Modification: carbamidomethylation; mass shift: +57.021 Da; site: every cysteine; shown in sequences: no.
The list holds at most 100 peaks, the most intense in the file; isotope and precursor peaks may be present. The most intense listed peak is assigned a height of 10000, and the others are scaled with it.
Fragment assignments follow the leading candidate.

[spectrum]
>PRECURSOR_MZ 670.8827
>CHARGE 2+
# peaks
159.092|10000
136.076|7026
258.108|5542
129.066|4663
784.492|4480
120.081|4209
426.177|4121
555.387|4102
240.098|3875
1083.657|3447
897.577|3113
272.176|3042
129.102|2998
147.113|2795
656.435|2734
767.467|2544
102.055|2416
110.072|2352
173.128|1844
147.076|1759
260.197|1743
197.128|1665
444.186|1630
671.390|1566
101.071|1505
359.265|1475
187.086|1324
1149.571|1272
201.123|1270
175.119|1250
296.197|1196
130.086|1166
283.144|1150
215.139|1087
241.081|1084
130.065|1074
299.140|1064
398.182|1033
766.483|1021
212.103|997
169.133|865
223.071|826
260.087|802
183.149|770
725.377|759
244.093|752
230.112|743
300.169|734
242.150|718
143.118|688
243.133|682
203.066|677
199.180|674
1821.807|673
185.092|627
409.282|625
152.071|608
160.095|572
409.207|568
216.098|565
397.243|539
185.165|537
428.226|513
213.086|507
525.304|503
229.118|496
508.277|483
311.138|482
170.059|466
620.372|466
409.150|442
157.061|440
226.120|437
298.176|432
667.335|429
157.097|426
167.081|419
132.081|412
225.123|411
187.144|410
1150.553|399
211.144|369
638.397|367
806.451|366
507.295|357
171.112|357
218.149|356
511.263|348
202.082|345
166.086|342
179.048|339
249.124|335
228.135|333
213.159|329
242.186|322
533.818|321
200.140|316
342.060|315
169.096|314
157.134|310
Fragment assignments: 147.113 [y(1)], 260.197 [y(2)], 359.265 [y(3)], 555.387 [y(5)], 656.435 [y(6)], 784.492 [y(7)], 897.577 [y(8)], 1083.657 [y(9)], 258.108 [b(2)], 444.186 [b(3)], 129.102 [y(1)-H2O], 130.086 [y(1)-NH3], 242.186 [y(2)-H2O], 766.483 [y(7)-H2O], 767.467 [y(7)-NH3], 533.818 [y(9)-NH3^2+], 240.098 [b(2)-H2O], 241.081 [b(2)-NH3], 426.177 [b(3)-H2O], 102.055 [a(1)], 230.112 [a(2)], 169.133 [internal PV-CO], 185.165 [internal VL-CO], 197.128 [internal PV], 213.159 [internal VL], 242.150 [internal IQ], 272.176 [internal WI-CO], 296.197 [internal PVV], 298.176 [internal TPV], 300.169 [internal WI], 397.243 [internal TPVV], 409.282 [internal PVVL], 428.226 [internal QWI], 101.071 [imm. Q], 159.092 [imm. W], 160.095 [imm. W 13C]
First choice: EQWIQTPVVLK
ID confidence: 99%
Modifications: none | Elemental formula: C63H101N15O17 | Theoretical neutral mass: 1339.7500 Da | Explained intensity: 56% | Cleavages seen: 8 of 10 | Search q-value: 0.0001 | Protein match: nucleoside diphosphate phosphatase (entpd5a, E7F8A7) | Location: 140-150 | Species: Danio rerio | Order not fixed by the main ion series: E1-Q2, P7-V8

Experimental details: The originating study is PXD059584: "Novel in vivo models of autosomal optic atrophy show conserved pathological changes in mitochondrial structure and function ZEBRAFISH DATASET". organism=Danio rerio. Conditions of this sample: material: larval heads. The proteins had been digested by trypsin. Data acquired on Q Exactive. The peak lists were processed by MaxQuant, which moves fragments of known charge to their 1+ m/z.